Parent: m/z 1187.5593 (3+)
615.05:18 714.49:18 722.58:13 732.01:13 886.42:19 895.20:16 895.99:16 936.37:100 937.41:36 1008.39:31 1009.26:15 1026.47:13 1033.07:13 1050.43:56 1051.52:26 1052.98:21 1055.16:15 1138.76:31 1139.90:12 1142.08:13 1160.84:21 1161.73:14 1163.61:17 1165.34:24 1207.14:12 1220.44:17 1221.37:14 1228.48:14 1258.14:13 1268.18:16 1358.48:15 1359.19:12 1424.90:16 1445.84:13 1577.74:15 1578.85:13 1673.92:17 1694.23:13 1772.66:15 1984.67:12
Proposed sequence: [+229.1629]-SNS[+79.9663]DVTISDIDAEDVLDQNAVNPNTGAALHR
Assignment confidence: weak, 45%
Other contenders: [+229.1629]-S[+79.9663]NSDVTISDIDAEDVLDQNAVNPNTGAALHR - weak, 45%
These differ only in where the modification sits.
Protein: Signal-induced proliferation-associated 1-like protein 2 (SIPA1L2, Q9P2F8) | Residues: 160-190 | Neutral mass: 3559.656 Da
Matched peaks under the best match: y9 (936.37); y10 (1050.43); y12 (1220.44); y14++ (732.01); y15 (1577.74); y20++ (1052.98); y24++ (1268.18); y27++ (1424.90); b7 (1026.47); b9 (1228.48); b30++ (1694.23); b11-H3PO4 (1358.48); b21-H3PO4++ (1207.14); b4-H3PO4 or b9++ (615.05); y17-H2O++ or b14++ (886.42); b6-H2O or y17++ (895.20); b7-H2O or y19-H2O++ (1008.39); b15-H3PO4 or y17-NH3 (1772.66); y9 iso1 (937.41); y10 iso1 (1051.52); y12 iso1 (1221.37); y15 iso1 (1578.85)

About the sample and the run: Sample organism: Homo sapiens. Conditions of this sample: strain: HEK293T; material: cells; extract: phosphopeptide enrichment (Fe-NTA); fraction: 3. Enzymatic digestion was performed using trypsin. Tandem mass spectra were obtained on Orbitrap Fusion Lumos by means of CID fragmentation. Fragment m/z values are accurate only to about 0.5.